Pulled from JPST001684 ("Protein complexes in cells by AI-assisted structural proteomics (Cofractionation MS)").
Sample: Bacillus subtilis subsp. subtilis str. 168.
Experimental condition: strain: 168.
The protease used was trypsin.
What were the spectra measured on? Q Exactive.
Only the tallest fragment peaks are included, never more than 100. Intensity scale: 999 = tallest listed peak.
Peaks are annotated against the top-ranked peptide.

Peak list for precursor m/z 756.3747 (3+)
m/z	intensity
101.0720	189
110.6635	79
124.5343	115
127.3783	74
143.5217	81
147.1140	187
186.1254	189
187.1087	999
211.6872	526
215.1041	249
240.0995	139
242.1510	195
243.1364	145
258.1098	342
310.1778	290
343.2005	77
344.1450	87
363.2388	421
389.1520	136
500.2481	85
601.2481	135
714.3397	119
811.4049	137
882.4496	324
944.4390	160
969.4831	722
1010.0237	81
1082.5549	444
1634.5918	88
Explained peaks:
mz,ion
147.1140,y1 +K
310.1778,y2 +Y
811.4049,y6
882.4496,y7 +A
969.4831,y8 +S
1082.5549,y9 +L
215.1041,b2 +DV
344.1450,b3 +E
601.2481,b5 +QE
714.3397,b6 +L
944.4390,b8 +ET
187.1087,a2
240.0995,int(EQ-H2O)
242.1510,int(LQ)
243.1364,int(EL)
258.1098,int(EQ)
343.2005,int(TLQ)
389.1520,int(MQE)
101.0720,imm Q
Peptide candidates:
* DVEQELETLQLSAMQEIYK - 99%
Modifications: none
Mass error: -0.7 ppm
Explained intensity: 74%
Bond coverage: 11 of 18
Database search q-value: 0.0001
Source protein: Uncharacterized protein YqzD (yqzD, O32022)
Residues: 28-46
Species: Bacillus subtilis
Neutral mass: 2266.102 Da
Order taken from the database: D1-V2, Q4-E5, E7-T8, L9-Q10, M14-I17